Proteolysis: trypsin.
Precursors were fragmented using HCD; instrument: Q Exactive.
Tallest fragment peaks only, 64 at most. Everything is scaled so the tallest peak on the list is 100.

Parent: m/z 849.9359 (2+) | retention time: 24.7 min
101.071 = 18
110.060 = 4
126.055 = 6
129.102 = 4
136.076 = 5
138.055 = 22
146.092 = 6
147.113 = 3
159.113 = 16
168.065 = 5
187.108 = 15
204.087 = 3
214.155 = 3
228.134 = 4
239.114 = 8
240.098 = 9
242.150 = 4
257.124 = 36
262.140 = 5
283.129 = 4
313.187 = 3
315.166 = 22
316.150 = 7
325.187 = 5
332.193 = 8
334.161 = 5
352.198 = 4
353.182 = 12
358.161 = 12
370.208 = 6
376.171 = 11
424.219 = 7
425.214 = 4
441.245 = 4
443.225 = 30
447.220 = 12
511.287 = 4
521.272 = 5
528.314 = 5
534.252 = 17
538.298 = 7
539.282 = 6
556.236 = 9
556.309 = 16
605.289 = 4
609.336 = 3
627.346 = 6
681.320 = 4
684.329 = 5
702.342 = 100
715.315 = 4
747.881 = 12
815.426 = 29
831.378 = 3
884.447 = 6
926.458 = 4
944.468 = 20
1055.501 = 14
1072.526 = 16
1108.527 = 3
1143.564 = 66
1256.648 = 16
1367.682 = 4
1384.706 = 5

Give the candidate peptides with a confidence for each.
SVQQIAQELPASGQDK
Certainty: 99%
Other possibilities: none

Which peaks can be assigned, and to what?
147.113: y1
262.140: y2
447.220: y4
534.252: y5
605.289: y6
702.342: y7
815.426: y8
944.468: y9
1072.526: y10
1143.564: y11
1256.648: y12
1384.706: y13
187.108: b2
315.166: b3
443.225: b4
556.309: b5
627.346: b6
884.447: b8
129.102: y1-H2O
684.329: y7-H2O
926.458: y9-H2O
1055.501: y10-NH3
1367.682: y13-NH3
747.881: y14-H2O²⁺
425.214: b4-H2O
538.298: b5-H2O
539.282: b5-NH3
609.336: b6-H2O
159.113: a2
528.314: a5
214.155: int QI-CO
228.134: int VQ
242.150: int QI
257.124: int QQ
313.187: int QIA
370.208: int QQI
441.245: int QQIA
556.236: int PASGQD
101.071: Imm-Q

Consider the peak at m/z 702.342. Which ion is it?
Ion: y7. m/z: 702.342. Corresponds to the last 7 residues (PASGQDK), charge 1+.